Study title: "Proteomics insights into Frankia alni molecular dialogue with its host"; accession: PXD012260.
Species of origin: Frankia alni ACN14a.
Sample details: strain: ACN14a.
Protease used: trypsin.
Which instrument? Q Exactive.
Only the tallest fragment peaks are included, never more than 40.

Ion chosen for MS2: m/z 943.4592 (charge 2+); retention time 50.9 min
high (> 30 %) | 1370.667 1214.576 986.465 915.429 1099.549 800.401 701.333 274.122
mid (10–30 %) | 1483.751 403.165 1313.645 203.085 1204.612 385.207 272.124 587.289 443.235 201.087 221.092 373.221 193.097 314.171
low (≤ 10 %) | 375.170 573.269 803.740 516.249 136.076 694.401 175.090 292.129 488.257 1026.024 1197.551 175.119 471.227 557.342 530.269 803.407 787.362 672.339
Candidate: MAAELGVDLADVNGSGPGGR, 99%
Mods: none | Calculated mass: 1884.9000 Da | Error: +2.1 ppm | Explained intensity: 86% | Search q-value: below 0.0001 | Source protein: Dihydrolipoamide acetyltransferase component of pyruvate dehydrogenase complex (sucB, Q0RFF3) | Residues: 181-200
Peak identities: 175.119 y1 | 443.235 y5 | 530.269 y6 | 587.289 y7 | 701.333 y8 | 800.401 y9 | 915.429 y10 | 986.465 y11 | 1099.549 y12 | 1214.576 y13 | 1313.645 y14 | 1370.667 y15 | 1483.751 y16 | 203.085 b2 | 274.122 b3 | 403.165 b4 | 516.249 b5 | 573.269 b6 | 672.339 b7 | 787.362 b8 | 1197.551 y13-NH3 | 175.090 a2 | 375.170 a4 | 488.257 a5 | 201.087 internal-AE | 272.124 internal-AAE | 314.171 internal-AEL | 385.207 internal-AAEL
Further peaks fit a co-eluting peptide: GYAQPPYPASIC[+57.0215]SSVNNEVVHAIPTR [z=3] - 221.092 b2 | 292.129 b3 | 373.221 y3 | 557.342 y5 | 694.401 y6